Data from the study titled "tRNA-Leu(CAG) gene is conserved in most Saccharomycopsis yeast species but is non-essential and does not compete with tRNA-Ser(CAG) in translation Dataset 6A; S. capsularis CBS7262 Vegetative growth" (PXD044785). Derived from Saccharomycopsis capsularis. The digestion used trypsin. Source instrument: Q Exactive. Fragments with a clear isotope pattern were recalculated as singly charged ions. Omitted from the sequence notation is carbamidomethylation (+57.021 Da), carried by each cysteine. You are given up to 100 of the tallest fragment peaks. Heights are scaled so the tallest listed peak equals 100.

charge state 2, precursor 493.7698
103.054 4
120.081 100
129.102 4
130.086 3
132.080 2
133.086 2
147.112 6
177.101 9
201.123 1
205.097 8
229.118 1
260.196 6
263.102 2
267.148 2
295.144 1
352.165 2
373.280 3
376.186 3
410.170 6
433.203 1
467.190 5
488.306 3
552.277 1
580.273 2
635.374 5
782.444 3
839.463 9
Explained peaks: y1 at 147.112; y2 at 260.196; y3 at 373.280; y4 at 488.306; y5 at 635.374; y6 at 782.444; y7 at 839.463; b2 at 205.097; b3 at 352.165; y1-H2O at 129.102; y1-NH3 at 130.086; a2 at 177.101; int(DI-CO) at 201.123; int(DI) at 229.118; int(FD) at 263.102; int(FF-CO) at 267.148; int(FF) at 295.144; int(FDI) at 376.186; int(FFD) at 410.170; int(GFFD) at 467.190; F immonium at 120.081
Possible peptides: {"FGFFDILK": "high, 99%"}
Mods: none; Chemical formula: C51H71N9O11; Monoisotopic mass: 985.5273 Da; Error: -2.3 ppm; Share of listed intensity explained: 94%